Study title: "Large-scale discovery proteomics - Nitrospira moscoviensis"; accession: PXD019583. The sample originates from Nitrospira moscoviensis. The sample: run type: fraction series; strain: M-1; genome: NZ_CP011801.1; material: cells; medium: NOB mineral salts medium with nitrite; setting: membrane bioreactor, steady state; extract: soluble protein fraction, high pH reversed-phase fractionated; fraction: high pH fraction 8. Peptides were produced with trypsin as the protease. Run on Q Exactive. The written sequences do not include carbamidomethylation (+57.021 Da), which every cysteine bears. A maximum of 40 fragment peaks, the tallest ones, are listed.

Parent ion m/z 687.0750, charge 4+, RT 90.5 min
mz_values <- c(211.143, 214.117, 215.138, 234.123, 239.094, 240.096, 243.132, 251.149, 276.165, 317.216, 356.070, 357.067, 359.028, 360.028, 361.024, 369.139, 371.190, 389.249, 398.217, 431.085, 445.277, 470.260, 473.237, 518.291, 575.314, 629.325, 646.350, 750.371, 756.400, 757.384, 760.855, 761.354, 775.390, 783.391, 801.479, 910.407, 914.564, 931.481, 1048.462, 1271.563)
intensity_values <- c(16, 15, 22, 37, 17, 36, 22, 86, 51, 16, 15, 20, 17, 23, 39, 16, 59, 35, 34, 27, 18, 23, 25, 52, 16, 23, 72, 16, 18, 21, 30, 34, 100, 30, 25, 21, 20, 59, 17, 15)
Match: IHFYDKDEPLFDYMGVEQEITR (0.90)
Modified residues: none; Formula: C125H181N29O39S; Error: -3.0 ppm; Matched intensity: 61%; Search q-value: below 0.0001; Organism: Nitrospira moscoviensis; Precursor neutral mass: 2744.271 Da; Order taken from the database: I1-H2, Y4-E8, P9-D12, Y13-M14, G15-V16, T21-R22
Ion assignments:
- PL internal, 211.143
- IT internal, 215.138
- EI internal, 243.132
- b2, 251.149
- y2, 276.165
- QEI internal, 371.190
- y3, 389.249
- b3, 398.217
- PLFD internal, 473.237
- y4, 518.291
- y5-NH3, 629.325
- y5, 646.350
- y6-H2O, 757.384
- b12²⁺, 760.855
- b12²⁺+i, 761.354
- y6, 775.390
- y8, 931.481
- b8, 1048.462